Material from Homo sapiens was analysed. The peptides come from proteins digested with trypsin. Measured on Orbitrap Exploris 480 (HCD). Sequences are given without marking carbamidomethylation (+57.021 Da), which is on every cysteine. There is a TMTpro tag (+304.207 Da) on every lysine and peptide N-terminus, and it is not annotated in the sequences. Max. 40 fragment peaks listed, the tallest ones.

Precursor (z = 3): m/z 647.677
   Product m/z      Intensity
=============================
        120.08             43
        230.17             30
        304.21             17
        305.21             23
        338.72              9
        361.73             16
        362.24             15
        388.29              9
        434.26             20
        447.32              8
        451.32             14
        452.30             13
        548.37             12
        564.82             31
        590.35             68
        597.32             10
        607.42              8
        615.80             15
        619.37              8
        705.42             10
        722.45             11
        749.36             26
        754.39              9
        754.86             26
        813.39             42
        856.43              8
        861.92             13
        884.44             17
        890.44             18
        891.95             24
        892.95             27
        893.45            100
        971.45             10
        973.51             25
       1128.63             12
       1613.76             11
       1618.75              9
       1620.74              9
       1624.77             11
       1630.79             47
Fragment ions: F immonium at 120.08; b4 at 813.39; y7²⁺ at 564.82; tag ion at 305.21; b1 at 434.26; b5 at 884.44; y2²⁺ at 304.21; y3²⁺ at 361.73; y1 at 451.32; y7 at 1128.63; y3 at 722.45; y3-NH3 at 705.42; b2 at 597.32; b6 at 971.45; y10²⁺ at 754.39; y2 at 607.42; a5 at 856.43
Match: EYTDASFTN(+0.98)RK, probability 99%
Modified residues: deamidation on N9
Elemental formula: C73[13C]14H135N17[15N]4O28
Matched intensity: 36%
Bond coverage: 8 of 10
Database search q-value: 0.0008
Source protein: Ceruloplasmin (CP, P00450)
Protein's organism: Homo sapiens
Neutral mass: 1940.009 Da
Order not shown by the fragments: T3-D4, F7-T8